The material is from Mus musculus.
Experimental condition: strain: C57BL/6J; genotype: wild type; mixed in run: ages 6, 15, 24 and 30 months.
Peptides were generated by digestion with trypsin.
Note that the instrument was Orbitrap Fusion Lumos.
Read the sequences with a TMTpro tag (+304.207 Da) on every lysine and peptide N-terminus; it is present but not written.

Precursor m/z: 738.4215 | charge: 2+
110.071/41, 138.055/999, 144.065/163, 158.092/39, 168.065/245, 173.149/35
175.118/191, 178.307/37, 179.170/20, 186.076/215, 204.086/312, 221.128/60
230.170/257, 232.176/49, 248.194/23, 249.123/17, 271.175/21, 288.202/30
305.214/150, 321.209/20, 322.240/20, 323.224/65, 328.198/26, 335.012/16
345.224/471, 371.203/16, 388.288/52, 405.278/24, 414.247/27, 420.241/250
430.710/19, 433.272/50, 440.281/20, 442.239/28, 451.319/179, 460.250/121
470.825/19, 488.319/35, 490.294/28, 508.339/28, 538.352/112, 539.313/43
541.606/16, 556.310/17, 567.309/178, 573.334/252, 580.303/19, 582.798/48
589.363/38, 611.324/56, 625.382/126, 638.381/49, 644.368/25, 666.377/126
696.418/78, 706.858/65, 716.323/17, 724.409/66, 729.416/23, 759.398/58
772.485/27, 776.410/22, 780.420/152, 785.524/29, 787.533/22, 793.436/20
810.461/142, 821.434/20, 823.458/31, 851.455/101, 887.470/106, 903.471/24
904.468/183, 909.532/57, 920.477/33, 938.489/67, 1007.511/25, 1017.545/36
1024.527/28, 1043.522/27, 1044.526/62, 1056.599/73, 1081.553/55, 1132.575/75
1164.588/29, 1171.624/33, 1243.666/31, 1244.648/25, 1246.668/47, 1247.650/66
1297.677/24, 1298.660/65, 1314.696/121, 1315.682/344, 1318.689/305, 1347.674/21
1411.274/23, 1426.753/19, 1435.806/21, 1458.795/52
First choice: DFVNASSK
Assignment confidence: almost certain
Chemical formula: C53[13C]14H108N12[15N]4O20
Backbone bonds with an ion: 7 of 7
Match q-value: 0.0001
Neutral mass: 1474.828 Da
Stretches of unproven order: none
Ion assignments: 305.214: tag ion | 420.241: b1 | 451.319: y1 | 538.352: y2 | 539.313: a2 | 567.309: b2 | 625.382: y3 | 638.381: a3 | 666.377: b3 | 696.418: y4 | 729.416: prec-H2O++ | 780.420: b4 | 793.436: y5-NH3 | 810.461: y5 | 823.458: a5 | 851.455: b5 | 909.532: y6 | 920.477: b6-H2O | 938.489: b6 | 1007.511: b7-H2O | 1056.599: y7